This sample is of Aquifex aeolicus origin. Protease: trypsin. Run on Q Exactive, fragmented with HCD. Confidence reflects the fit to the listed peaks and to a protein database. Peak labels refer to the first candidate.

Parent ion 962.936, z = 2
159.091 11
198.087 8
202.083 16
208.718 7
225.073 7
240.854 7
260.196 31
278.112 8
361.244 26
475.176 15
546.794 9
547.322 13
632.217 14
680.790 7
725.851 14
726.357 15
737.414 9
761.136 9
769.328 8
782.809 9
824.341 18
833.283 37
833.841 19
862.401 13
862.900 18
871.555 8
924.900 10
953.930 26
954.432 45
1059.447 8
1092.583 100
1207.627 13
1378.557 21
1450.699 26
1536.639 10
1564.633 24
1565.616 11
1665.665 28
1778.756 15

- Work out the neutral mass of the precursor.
  1923.857 Da, found by subtracting 1.00728 from the m/z and multiplying the difference by 2.

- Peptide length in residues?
  The peptide is 17 residues long.

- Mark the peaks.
    260.196 y2
  361.244 y3
  547.322 y4
  1092.583 y8
  546.794 y8(2+)
  1207.627 y9
  1450.699 y12
  725.851 y12(2+)
  862.401 y15(2+)
  202.083 b2
  475.176 b5
  833.283 b9
  1378.557 b13
  1564.633 b14
  782.809 b14(2+)
  1665.665 b15
  1778.756 b16
  824.341 b15-18(2+)
  1536.639 a14
  953.930 prec-18(2+)
  954.432 prec-17(2+)
  159.091 imm. W
  726.357 y12(2+) iso1
  862.900 y15(2+) iso1

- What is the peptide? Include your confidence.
  SNSGEGGEDPERYWTIK
Estimated probability: 0.98

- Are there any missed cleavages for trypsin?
  After R12; 1 in total.

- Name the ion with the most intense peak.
  mz=1092.583; ion=y8; description=the last 8 residues (PERYWTIK), charge 1+

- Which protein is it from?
  Glutamate synthase [NADPH] large chain (gltB, O67512), residues 902 to 918.